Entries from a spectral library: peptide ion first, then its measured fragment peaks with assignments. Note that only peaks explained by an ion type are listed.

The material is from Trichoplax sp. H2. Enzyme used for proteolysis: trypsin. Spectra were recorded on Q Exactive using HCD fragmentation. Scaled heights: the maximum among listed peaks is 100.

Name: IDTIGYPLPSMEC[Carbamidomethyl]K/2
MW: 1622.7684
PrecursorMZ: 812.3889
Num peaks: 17
129.102 31 y_1-H2O
130.086 7 y_1-NH3
136.075 23 imm. Y
147.112 6 y_1
187.144 31 int. TI-CO
215.138 8 int. TI
217.081 10 int. DT
229.118 27 b_2
254.148 5 int. TIG-H2O
272.159 9 int. TIG
307.143 11 y_2
312.156 39 b_3-H2O
330.165 44 b_3
334.174 6 int. IGY
387.186 12 int. DTIG
751.310 96 y_6
961.444 100 y_8
Match probability: 0.99

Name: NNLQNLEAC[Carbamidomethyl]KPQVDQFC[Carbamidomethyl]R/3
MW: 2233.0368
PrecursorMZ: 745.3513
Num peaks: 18
112.087 8 imm. R-NH3
133.043 9 imm. C(cam)
175.119 52 y_1
212.067 15 b_2-NH3
229.093 100 b_2
314.171 72 int. LEA
325.150 32 b_3-NH3
342.176 36 b_3
453.215 7 b_4-NH3
589.288 9 y_9^2
610.272 15 y_4
704.824 31 y_11^2
725.307 29 y_5
760.843 9 y_12-NH3^2
769.339 16 y_12^2
882.908 28 y_14^2
1003.501 12 y_16^2
1049.484 82 y_8
Match probability: 0.99

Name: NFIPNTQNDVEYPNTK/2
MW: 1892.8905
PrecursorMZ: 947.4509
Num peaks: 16
212.103 16 int. PN
234.123 100 a_2
248.160 6 y_2
262.119 85 b_2
313.149 6 int. PNT
357.190 9 b_3-H2O
375.202 82 b_3
441.208 6 int. PNTQ
442.230 6 y_4-NH3
459.256 54 y_4
622.319 21 y_5
751.840 8 y_13-NH3^2
760.350 55 y_13^2
1079.491 5 y_9
1308.616 8 y_11
1519.701 76 y_13
Match probability: 0.99

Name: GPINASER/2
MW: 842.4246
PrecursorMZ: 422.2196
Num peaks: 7
70.066 93 imm. P
86.097 83 imm. L/I
127.086 60 a_2
155.081 100 b_2
175.118 20 y_1
462.228 28 y_4
576.281 26 y_5
Match probability: 0.99

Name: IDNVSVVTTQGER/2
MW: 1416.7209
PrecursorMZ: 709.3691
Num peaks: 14
175.119 26 y_1
186.124 31 int. NV-CO
187.108 11 int. VS
214.118 12 int. NV
229.119 29 b_2
230.077 7 int. DN
329.146 10 int. DNV
343.163 64 b_3
512.240 9 b_5-NH3
590.289 16 y_5
691.334 50 y_6
790.404 47 y_7
889.469 13 y_8
976.506 100 y_9
Match probability: 0.99

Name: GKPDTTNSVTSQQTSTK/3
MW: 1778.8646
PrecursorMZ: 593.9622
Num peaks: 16
84.081 27 imm. K-NH3
101.071 9 imm. Q
129.102 100 y_1-H2O
147.113 6 y_1
169.096 6 b_2-NH3
186.123 47 b_2
248.161 7 y_2
314.131 6 int. PDT
335.192 6 y_3
436.239 10 y_4
616.253 8 int. PDTTNS
692.350 7 y_6
779.387 26 y_7
783.357 11 b_8-H2O
801.367 12 b_8
880.432 49 y_8
Match probability: 0.99